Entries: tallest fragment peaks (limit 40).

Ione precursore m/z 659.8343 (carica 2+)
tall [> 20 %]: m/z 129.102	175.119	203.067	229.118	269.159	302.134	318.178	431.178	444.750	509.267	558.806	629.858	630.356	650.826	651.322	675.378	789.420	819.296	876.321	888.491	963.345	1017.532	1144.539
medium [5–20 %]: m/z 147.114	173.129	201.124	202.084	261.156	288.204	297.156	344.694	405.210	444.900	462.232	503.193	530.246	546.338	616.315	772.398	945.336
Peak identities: 175.119 -> y1, 201.124 -> VE-28 internal, 203.067 -> b2, 229.118 -> VE internal, 302.134 -> b3, 431.178 -> b4, 444.750 -> y7^2, 509.267 -> y8^2, 530.246 -> b5, 546.338 -> y4, 558.806 -> y9^2, 616.315 -> y10^2, 650.826 -> precursor-18^2, 651.322 -> precursor-17^2, 675.378 -> y5, 772.398 -> y6-17, 789.420 -> y6, 888.491 -> y7, 1017.532 -> y8, 1144.539 -> b10
Assignment: SDVEVNEKKDR
Confidence in the match: near certain
Modified residues: none
Precursor mass error: +1.2 ppm
Share of listed intensity explained: 62%
Neutral mass: 1317.654 Da

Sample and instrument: Derived from Homo sapiens. Conditions of this sample: strain: HCC1937; material: cells; extract: HLA class I bound peptides (immunoprecipitation); method: Q Exactive. Fragmentation | HCD.